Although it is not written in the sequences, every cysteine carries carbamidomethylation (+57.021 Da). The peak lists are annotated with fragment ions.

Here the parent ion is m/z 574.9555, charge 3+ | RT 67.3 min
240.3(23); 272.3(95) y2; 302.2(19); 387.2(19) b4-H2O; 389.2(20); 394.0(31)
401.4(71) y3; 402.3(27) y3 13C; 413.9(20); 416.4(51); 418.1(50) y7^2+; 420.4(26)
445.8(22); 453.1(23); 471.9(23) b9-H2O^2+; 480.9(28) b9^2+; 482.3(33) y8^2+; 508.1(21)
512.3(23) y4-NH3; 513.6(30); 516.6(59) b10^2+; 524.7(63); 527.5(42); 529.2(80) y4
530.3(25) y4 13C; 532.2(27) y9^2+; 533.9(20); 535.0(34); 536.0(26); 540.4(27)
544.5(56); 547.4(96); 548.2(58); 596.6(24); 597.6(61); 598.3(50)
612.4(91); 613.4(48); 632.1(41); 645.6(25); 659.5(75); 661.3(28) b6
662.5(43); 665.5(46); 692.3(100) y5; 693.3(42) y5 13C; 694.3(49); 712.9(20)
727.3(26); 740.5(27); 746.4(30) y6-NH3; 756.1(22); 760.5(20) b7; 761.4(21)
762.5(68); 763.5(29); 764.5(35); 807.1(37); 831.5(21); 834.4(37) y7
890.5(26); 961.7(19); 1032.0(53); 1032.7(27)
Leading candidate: GSLFQQVEAAYQEPR
Probability: 99%
Modified residues: none | Elemental formula: C76H115N21O25 | Monoisotopic mass: 1721.8373 Da | Mass error: +4.3 ppm | Bonds covered: 8 of 14 | Protein: Radial spoke head 6 homolog A (RSPH6A, A0A287AGL6) | Location: 134-148 | Taxon: Sus scrofa | Precursor neutral mass: 1721.845 Da

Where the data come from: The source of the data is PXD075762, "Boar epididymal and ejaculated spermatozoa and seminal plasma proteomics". Biological source: Sus scrofa domesticus. Sample details: strain: Pietrain; material: ejaculated spermatozoa; health: mature fertile; fraction: gel band 3; extract: SDS extraction, SDS-PAGE in-gel tryptic digest. Digested with trypsin. The instrument was LTQ Orbitrap Velos, and the fragmentation method was CID. Fragment m/z values are accurate only to about 0.5.